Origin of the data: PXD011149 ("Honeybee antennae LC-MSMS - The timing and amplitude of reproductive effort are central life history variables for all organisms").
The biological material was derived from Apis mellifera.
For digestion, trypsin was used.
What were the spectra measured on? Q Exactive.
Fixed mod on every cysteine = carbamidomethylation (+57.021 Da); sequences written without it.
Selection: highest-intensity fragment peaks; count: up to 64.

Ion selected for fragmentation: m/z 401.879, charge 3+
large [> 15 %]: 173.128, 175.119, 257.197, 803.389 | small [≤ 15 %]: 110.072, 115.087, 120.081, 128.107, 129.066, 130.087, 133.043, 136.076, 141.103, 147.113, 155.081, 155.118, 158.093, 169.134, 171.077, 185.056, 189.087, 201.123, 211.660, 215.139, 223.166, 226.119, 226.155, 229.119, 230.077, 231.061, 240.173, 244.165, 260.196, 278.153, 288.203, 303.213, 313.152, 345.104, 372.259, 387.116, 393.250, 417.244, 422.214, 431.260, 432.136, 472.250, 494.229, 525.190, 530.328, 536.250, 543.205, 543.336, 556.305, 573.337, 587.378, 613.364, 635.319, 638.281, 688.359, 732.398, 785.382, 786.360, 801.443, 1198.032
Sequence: SISIDDNSKPK
Estimated probability: 99%
Other contenders: none in contention
Mods: none | Molecular formula: C50H86N14O20 | Calculated mass: 1202.6143 Da | Matched intensity: 50% | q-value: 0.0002 | Protein: Apoptosis-inducing factor 1, mitochondrial (LOC412212, A0A7M7GQU6) | Protein positions: 593-603 | Organism: Apis mellifera | Residues the ladder does not order: S1-I2, S3-I4, N7-S8
What each peak is: 147.113 y1; 244.165 y2; 372.259 y3; 573.337 y5; 688.359 y6; 803.389 y7; 201.123 b2; 130.087 y1-17; 226.155 y2-18; 556.305 y5-17; 785.382 y7-18; 786.360 y7-17; 173.128 a2; 229.119 internal ID; 230.077 internal DN; 231.061 internal DD; 345.104 internal DDN; 432.136 internal DDNS